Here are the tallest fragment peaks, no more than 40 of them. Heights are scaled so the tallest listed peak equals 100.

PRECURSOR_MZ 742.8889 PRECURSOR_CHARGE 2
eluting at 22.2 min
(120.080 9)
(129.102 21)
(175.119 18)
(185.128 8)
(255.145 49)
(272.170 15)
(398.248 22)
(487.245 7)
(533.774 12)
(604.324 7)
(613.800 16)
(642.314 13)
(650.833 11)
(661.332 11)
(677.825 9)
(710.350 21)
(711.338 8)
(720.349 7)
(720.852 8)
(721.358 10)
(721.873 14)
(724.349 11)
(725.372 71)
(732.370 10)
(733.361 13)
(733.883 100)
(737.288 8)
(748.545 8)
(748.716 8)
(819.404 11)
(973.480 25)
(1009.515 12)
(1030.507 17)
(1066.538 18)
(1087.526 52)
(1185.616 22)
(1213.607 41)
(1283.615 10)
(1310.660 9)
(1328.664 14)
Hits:
1. LAGRGGPGSAGGAGFPR 0.99
Modifications: none
Chemical formula: C63H101N23O19
Calculated monoisotopic mass: 1483.7644 Da
Bonds covered: 12 of 16
Observed mass: 1483.763 Da
Residues whose order the peaks leave open: L1-A2, G3-R4, P7-G8, G12-A13
Peaks accounted for: Imm-F = 120.08, y1 = 175.12, b2 = 185.13, y2-NH3 = 255.15, y2 = 272.17, b4 = 398.25, y11(2+) = 487.25, b14(2+) = 533.77, y6 = 604.32, y14-NH3(2+) = 613.80, y15-NH3(2+) = 642.31, y15(2+) = 650.83, y7 = 661.33, y16-NH3(2+) = 677.83, y8 = 732.37, p-H2O(2+) = 733.88, y9 = 819.40, y11 = 973.48, b13 = 1009.52, y12 = 1030.51, b14 = 1066.54, y13 = 1087.53, a15 = 1185.62, b15 = 1213.61, y15-NH3 = 1283.62, b16 = 1310.66

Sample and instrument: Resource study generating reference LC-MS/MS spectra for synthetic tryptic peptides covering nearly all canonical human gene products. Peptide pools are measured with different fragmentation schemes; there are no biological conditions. Sample conditions: run type: standard. Precursors were fragmented using HCD. The sample consists of synthetic peptides.